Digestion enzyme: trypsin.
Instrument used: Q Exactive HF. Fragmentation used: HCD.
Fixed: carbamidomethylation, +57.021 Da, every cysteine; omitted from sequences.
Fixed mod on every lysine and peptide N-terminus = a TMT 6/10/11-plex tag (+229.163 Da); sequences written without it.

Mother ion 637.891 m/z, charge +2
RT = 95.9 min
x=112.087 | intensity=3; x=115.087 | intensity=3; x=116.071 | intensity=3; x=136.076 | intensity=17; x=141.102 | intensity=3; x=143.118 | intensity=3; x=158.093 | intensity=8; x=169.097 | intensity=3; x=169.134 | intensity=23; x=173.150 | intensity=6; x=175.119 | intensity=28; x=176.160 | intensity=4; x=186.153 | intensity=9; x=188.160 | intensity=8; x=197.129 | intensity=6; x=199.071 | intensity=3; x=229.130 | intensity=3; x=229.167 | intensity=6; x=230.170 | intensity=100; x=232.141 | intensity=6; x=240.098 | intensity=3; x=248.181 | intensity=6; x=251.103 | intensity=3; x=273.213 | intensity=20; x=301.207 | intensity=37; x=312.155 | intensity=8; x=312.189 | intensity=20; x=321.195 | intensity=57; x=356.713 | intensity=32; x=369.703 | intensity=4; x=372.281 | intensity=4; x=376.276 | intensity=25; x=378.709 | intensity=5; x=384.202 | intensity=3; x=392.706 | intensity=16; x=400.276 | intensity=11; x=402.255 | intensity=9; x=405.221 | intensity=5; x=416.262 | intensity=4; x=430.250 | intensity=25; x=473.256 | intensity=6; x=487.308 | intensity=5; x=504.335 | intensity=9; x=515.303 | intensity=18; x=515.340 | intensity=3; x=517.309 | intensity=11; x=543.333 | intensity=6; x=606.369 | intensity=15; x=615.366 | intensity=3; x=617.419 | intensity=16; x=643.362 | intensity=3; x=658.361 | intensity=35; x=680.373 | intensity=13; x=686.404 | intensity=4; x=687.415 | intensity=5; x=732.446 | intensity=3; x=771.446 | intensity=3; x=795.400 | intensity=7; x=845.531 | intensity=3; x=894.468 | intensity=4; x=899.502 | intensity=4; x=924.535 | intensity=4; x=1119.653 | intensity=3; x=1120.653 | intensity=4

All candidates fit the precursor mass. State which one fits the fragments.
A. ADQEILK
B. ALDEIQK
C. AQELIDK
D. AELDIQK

Answer: D (AELDIQK). Matching the b and y ions to the spectrum gives 3 for A, 7 for B, 3 for C and 11 for D.

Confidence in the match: very strong
Assigned peaks: cleaved tag = 230.170; a1+ = 273.213; b1+ = 301.207; y1+ = 376.276; a2+ = 402.255; b2+ = 430.250; y2-NH3+ = 487.308; y2+ = 504.335; a3+ = 515.340; b3+ = 543.333; y3+ = 617.419; b4+ = 658.361; y4+ = 732.446; b5+ = 771.446; y5+ = 845.531; b6+ = 899.502